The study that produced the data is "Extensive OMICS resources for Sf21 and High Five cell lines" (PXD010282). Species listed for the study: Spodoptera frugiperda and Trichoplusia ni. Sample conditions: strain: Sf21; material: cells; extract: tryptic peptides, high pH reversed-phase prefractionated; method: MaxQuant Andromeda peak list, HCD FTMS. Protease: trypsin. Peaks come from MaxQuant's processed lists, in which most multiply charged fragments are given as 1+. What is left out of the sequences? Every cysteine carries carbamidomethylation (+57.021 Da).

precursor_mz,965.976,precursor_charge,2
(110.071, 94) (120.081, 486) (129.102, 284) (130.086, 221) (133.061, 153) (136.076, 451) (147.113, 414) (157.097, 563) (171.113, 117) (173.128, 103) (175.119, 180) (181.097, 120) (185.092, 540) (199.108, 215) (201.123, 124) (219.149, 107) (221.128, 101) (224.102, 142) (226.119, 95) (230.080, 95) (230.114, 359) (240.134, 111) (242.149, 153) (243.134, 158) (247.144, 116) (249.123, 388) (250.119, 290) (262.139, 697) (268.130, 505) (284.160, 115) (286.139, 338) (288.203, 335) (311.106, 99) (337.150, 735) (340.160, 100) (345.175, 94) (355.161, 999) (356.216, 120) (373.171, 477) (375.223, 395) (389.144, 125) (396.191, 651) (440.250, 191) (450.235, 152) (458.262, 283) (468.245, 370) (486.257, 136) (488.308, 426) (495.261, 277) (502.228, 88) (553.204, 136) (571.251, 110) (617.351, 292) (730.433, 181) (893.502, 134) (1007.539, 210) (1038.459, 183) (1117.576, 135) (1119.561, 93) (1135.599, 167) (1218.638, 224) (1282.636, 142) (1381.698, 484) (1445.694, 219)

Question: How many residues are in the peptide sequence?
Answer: It contains 16 residues.

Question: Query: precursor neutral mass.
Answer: Result 1929.937 Da; calc: (m/z − 1.00728) × 2.

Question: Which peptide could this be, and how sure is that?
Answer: SPTSIYM[+15.9949]QNYLELLDK
Chance of being right: 99%

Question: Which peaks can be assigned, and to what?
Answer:
| m/z | ion |
|---|---|
| 129.102 | y1-H2O |
| 130.086 | y1-NH3 |
| 136.076 | Y immonium |
| 147.113 | y1 |
| 157.097 | a2 |
| 171.113 | internal PT-CO |
| 173.128 | internal SI-CO |
| 181.097 | internal PT-H2O |
| 185.092 | b2 |
| 199.108 | internal PT |
| 201.123 | internal SI |
| 243.134 | internal LE |
| 262.139 | y2 |
| 268.130 | b3-H2O |
| 286.139 | b3 |
| 311.106 | internal YM[+15.9949] |
| 345.175 | a4 |
| 355.161 | b4-H2O |
| 356.216 | internal LEL |
| 373.171 | b4 |
| 375.223 | y3 |
| 458.262 | a5 |
| 468.245 | b5-H2O |
| 486.257 | b5 |
| 488.308 | y4 |
| 553.204 | internal YM[+15.9949]QN |
| 617.351 | y5 |
| 730.433 | y6 |
| 893.502 | y7 |
| 1007.539 | y8 |
| 1038.459 | b9 |
| 1135.599 | y9 |
| 1218.638 | y10-CH4SO |
| 1282.636 | y10 |
| 1381.698 | y11-CH4SO |
| 1445.694 | y11 |

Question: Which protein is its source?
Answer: Nucleolar complex protein 4 homolog (LOC118262295, A0A2H1WWW0, Spodoptera frugiperda), residues 184 to 199.

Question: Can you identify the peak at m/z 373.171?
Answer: At m/z 373.171 the ion is b4, which denotes the first 4 residues (SPTS), charge 1+.

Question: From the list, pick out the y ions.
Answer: y1, y2, y3, y4, y5, y6, y7, y8, y9, y10 and y11.

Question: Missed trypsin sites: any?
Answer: The peptide contains none.